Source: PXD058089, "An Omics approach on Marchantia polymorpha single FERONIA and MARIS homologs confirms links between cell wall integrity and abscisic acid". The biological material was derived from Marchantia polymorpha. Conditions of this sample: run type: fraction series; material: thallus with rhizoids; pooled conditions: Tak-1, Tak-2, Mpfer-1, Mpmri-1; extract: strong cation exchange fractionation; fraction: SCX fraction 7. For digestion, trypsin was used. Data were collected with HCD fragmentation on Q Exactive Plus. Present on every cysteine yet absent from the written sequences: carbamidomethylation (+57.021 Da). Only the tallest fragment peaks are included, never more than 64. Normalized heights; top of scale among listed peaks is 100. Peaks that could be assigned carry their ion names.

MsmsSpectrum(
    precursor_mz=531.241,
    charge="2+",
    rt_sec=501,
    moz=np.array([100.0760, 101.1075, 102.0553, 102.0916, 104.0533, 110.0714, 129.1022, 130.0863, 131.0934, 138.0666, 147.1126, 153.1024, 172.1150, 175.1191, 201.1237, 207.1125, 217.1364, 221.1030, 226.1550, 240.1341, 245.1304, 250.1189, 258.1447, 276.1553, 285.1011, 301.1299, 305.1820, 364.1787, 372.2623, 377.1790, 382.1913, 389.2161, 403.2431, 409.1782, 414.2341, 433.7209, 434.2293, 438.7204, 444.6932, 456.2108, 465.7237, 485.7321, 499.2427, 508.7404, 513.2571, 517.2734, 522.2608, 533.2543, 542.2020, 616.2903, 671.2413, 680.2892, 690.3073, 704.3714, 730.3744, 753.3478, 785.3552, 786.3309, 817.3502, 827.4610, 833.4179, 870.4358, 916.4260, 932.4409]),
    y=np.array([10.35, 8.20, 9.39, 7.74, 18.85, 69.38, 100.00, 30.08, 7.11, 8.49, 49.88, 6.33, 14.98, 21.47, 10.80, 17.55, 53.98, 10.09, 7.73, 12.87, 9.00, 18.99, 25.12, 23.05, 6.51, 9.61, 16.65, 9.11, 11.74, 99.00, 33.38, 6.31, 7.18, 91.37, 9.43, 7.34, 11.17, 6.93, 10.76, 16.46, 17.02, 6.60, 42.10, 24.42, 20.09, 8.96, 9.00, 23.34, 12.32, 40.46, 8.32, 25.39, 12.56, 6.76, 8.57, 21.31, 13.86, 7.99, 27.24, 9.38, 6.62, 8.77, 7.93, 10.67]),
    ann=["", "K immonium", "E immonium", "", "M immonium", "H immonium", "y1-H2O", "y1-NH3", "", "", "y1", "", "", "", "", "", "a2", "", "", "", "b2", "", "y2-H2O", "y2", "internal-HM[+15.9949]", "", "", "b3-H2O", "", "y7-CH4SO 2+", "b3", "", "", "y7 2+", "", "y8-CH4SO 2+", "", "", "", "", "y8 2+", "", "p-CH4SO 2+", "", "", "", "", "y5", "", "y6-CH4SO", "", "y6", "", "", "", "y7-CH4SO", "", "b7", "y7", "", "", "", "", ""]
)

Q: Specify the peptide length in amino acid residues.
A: It contains 9 residues.

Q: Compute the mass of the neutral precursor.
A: With 1.00728 as the proton mass, (m/z − 1.00728) × 2 = 1060.467 Da.

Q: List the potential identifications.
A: MLHM[+15.9949]AGEEK - 99%

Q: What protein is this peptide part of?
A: UDP-glucose 4,6-dehydratase (AXG93_4666s1170, A0A176W4M3), residues 344 to 352.

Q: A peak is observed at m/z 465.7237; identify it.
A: The signal at m/z 465.7237 is annotated y8 2+: the last 8 residues (LHMAGEEK), charge 2+.

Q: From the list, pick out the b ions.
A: b2, b3 and b7.

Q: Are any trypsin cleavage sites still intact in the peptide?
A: Count: 0.